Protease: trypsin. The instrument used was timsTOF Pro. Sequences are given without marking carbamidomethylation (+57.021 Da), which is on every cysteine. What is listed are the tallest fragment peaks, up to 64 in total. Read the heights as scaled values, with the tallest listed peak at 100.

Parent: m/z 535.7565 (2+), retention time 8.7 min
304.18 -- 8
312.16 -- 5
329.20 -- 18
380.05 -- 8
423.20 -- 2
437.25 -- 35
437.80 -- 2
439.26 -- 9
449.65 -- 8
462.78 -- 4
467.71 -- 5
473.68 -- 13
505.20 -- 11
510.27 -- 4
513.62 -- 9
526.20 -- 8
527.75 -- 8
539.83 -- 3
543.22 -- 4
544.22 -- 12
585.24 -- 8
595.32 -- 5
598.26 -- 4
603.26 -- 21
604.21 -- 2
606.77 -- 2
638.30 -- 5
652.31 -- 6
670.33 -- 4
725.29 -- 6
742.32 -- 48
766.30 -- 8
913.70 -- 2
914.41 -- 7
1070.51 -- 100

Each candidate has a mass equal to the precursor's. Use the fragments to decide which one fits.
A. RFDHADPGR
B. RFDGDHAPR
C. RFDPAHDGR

RFDHADPGR, labeled A.

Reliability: good, 95%
Labelled peaks: 329.20 y3 +PGR, 652.31 y6 +HAD, 914.41 y8 +FD, 304.18 b2 +RF, 742.32 b6, 725.29 b6-NH3, 1070.51 p